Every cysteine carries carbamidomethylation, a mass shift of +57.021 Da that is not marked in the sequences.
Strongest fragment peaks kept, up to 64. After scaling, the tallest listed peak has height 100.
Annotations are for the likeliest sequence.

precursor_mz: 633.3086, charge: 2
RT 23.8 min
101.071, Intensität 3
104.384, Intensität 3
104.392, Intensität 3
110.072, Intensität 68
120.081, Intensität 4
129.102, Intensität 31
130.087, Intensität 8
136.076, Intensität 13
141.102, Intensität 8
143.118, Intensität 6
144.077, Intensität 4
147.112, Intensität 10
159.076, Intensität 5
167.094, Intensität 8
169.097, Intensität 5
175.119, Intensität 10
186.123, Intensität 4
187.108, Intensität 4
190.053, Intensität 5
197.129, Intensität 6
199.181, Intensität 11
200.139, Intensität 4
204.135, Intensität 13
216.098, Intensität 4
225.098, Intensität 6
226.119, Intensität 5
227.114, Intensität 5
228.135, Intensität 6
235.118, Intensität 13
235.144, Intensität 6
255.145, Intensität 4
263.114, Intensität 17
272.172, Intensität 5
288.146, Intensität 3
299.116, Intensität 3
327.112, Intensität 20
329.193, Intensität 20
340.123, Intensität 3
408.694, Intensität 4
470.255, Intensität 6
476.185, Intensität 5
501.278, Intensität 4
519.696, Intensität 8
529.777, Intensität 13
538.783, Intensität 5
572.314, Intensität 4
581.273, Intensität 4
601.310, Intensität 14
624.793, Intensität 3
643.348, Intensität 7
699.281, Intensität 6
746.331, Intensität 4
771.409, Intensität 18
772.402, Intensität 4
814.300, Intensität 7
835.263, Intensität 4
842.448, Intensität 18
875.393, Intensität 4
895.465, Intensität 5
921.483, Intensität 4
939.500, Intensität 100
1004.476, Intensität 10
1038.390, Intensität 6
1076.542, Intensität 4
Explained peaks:
175.12 → y1
272.17 → y2
501.28 → y5
572.31 → y6
643.35 → y7
771.41 → y9
842.45 → y10
939.50 → y11
470.26 → y11(2+)
538.78 → y12(2+)
190.05 → b1
327.11 → b2
255.15 → y2-NH3
921.48 → y11-H2O
529.78 → y12-H2O(2+)
263.11 → b2-CH4SO
299.12 → a2
601.31 → p-CH4SO(2+)
624.79 → p-NH3(2+)
141.10 → internal-PA-CO
159.08 → internal-GT
169.10 → internal-PA
226.12 → internal-PAG
235.12 → internal-HP
110.07 → immonium H
Match: (ac)-M(ox)HPAGAAAAGTPR
Certainty: high
Mods: acetylation on the N-terminus and oxidation on M1
Formula: C52H84N18O17S
Theoretical neutral mass: 1264.5983 Da
Error: +3.5 ppm
Explained intensity: 58%
Backbone bonds with an ion: 9 of 12
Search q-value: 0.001
From protein: Protein YIF1 (YIF1B, A0A9L0SSM7)

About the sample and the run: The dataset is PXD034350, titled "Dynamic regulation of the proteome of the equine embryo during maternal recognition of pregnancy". Sample source (organism): Equus caballus. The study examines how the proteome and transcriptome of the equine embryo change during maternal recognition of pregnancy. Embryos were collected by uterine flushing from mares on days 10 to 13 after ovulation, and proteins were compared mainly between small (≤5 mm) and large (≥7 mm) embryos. Experimental condition: material: embryo (conceptus). The protease used was trypsin. Spectra from Q Exactive HF, fragmentation method HCD.